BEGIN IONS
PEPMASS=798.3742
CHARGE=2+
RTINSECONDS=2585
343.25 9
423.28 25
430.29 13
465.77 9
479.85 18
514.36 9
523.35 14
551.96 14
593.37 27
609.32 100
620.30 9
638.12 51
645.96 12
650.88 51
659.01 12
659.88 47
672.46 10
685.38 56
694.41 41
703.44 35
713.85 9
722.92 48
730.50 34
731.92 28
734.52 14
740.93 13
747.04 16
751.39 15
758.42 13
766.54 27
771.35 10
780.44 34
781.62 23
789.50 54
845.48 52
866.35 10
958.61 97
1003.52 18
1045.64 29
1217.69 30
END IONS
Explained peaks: y7 638.12 | y8 +I 751.39 | y9 +D 866.35 | y10 +H 1003.52 | b2 +(tmt)-SL 430.29 | b3 +Y 593.37 | b4 +H 730.50 | b5 +D 845.48 | b6 +I 958.61 | b6 2+ 479.85 | b7 +S 1045.64 | b7 2+ 523.35 | b8 2+ +G 551.96 | b9 +D 1217.69 | b9 2+ 609.32 | b10 2+ +T 659.88 | b11 2+ +S 703.44 | b12 2+ +G 731.92 | y7-H2O 620.30 | parent-H2O 2+ 789.50
Candidates:
1. (tmt)-SLYHDISGDTSGD, probability 99%
Molecular formula: C64[13C]4H103N16[15N]O27
Bond coverage: 11 of 12
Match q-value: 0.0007
Protein match: Annexin A11 (ANXA11, P50995)
Protein positions: 480-492
Organism: Homo sapiens
Neutral mass: 1594.734 Da
Peptide ends: one end was not made by the enzyme

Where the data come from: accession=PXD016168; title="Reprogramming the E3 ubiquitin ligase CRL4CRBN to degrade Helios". In terms of species, the sample is from Homo sapiens. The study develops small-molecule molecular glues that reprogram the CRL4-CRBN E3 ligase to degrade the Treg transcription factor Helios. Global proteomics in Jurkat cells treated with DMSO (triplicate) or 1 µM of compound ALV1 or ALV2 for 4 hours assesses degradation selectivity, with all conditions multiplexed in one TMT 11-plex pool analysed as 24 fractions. Sample conditions: run type: fraction series; strain: Jurkat; material: cells; health: T-cell acute lymphoblastic leukemia cell line; time: 4 hours; tmt channels: vehicle (DMSO) x3, ALV1 1 µM, ALV2 1 µM; fraction: 15. Digestion was done with trypsin. The measurements used Orbitrap Fusion Lumos as the mass spectrometer and CID for fragmentation. Fragment tolerance: 0.5 m/z.